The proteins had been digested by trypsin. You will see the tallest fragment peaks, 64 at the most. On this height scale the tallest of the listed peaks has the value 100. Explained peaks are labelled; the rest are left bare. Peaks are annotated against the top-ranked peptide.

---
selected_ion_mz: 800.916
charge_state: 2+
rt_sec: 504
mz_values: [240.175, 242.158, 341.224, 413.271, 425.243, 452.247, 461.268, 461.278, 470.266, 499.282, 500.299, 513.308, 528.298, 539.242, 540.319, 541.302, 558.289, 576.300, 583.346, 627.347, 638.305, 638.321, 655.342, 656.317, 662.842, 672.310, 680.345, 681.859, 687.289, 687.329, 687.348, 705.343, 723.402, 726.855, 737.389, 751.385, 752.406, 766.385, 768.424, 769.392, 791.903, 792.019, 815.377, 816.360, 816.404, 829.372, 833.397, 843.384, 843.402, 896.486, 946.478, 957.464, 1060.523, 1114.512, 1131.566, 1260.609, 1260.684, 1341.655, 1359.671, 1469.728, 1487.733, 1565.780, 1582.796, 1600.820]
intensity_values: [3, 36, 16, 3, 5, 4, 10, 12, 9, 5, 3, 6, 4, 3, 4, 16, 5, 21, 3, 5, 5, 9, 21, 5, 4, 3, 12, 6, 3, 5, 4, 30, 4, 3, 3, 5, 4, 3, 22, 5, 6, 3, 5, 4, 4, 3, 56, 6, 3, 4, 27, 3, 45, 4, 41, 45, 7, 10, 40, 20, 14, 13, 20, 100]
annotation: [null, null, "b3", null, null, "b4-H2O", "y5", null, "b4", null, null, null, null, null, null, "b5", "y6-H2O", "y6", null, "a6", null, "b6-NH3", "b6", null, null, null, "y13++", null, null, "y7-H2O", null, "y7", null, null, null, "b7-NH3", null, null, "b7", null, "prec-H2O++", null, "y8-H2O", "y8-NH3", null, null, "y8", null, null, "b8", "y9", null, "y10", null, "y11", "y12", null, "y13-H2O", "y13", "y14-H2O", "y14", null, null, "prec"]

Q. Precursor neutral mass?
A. The calculation (m/z − 1.00728) × 2 returns 1599.817 Da.

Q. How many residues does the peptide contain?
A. 15 amino acid residues.

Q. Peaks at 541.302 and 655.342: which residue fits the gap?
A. The residue matching the gap of 114.040 is asparagine (N), residue mass 114.043.

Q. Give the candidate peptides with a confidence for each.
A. LQVEANIQEDGTGVK (prob. 0.99)

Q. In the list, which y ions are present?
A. y5, y6, y7, y8, y9, y10, y11, y12, y13 and y14.